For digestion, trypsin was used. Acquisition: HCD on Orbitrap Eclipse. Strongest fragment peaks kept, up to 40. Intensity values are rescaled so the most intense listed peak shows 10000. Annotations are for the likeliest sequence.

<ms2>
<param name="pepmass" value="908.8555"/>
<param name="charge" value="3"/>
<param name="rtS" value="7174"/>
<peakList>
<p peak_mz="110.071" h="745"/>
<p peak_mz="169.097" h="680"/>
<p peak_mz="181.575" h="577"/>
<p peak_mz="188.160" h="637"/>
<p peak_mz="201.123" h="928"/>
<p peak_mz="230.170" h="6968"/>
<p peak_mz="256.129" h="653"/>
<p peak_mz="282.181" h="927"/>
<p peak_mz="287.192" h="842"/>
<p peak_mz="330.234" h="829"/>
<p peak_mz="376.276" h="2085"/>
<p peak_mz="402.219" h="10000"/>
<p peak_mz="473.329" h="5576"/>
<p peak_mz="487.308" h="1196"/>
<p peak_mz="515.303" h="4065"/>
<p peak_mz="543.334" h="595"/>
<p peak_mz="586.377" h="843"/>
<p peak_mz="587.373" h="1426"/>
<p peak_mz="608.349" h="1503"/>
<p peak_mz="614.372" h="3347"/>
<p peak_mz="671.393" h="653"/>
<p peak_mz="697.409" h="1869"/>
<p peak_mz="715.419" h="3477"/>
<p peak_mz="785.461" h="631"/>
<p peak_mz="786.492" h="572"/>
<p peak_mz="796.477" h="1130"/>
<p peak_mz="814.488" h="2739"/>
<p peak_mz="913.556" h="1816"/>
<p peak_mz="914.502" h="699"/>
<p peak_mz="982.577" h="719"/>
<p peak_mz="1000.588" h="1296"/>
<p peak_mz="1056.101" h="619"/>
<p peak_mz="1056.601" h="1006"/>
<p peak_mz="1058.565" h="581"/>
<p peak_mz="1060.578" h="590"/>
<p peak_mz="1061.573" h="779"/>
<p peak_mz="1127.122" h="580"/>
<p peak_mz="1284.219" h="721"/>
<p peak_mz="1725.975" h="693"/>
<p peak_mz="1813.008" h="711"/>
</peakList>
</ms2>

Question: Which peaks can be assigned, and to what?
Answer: 376.28 = y1; 473.33 = y2; 587.37 = y3; 608.35 = y8²⁺; 1056.10 = y17²⁺; 287.19 = b1; 402.22 = b2; 515.30 = b3; 614.37 = b4; 715.42 = b5; 814.49 = b6; 913.56 = b7; 1000.59 = b8; 697.41 = b5-H2O; 796.48 = b6-H2O; 982.58 = b8-H2O; 487.31 = a3; 586.38 = a4; 786.49 = a6; 169.10 = internal PA; 201.12 = internal VT; 256.13 = internal SPA; 282.18 = internal PAL; 230.17 = tag ion; 1056.60 = y17²⁺ iso1

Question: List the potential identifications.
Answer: (tmt)-GDIVTVVSPALLDRETLENPK(tmt) 99%

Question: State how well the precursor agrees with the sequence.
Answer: That is an error of -1.0 ppm, since the calculated m/z is 908.8564.